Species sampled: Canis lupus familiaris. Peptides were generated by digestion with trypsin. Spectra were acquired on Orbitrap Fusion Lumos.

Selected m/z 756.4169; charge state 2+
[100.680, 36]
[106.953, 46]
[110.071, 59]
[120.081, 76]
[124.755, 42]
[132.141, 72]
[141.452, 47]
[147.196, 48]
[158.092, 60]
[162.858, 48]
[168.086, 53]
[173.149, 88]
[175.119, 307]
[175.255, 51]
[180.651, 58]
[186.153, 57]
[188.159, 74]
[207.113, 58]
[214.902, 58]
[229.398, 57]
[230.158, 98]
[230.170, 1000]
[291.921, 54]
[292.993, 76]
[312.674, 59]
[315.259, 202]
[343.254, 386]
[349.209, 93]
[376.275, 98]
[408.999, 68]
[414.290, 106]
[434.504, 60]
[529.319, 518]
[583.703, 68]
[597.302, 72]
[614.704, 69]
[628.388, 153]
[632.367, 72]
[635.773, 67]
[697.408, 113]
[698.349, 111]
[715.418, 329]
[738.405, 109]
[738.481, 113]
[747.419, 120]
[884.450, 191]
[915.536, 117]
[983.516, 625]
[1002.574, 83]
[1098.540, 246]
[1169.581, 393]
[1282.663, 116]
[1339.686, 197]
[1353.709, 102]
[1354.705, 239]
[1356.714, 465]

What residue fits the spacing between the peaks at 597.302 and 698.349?
For a gap of 101.047, the match is threonine (T), with residue mass 101.048.

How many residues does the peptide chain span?
Number of residues: 12.

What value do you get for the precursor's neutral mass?
Multiplying (m/z − 1.00728) by 2 gives a neutral mass of 1510.819 Da.

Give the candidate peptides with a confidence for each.
(tmt)-IADVSVTSFSTR (prob. 99%)

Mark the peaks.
{"imm. F": 120.081, "y1-NH3+": 158.092, "y1+": 175.119, "intact tag": 230.170, "a1+": 315.259, "b1+": 343.254, "b2+": 414.290, "b3+": 529.319, "y5+": 597.302, "b4+": 628.388, "b5-H2O+": 697.408, "y6+": 698.349, "b5+": 715.418, "p-H2O++": 747.419, "y8+": 884.450, "b7+": 915.536, "y9+": 983.516, "b8+": 1002.574, "y10+": 1098.540, "y11+": 1169.581}

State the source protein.
NIF3-like protein 1 (NIF3L1, A0A8C0TGA9), residues 189 to 200.

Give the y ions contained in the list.
y1, y5, y6, y8, y9, y10 and y11.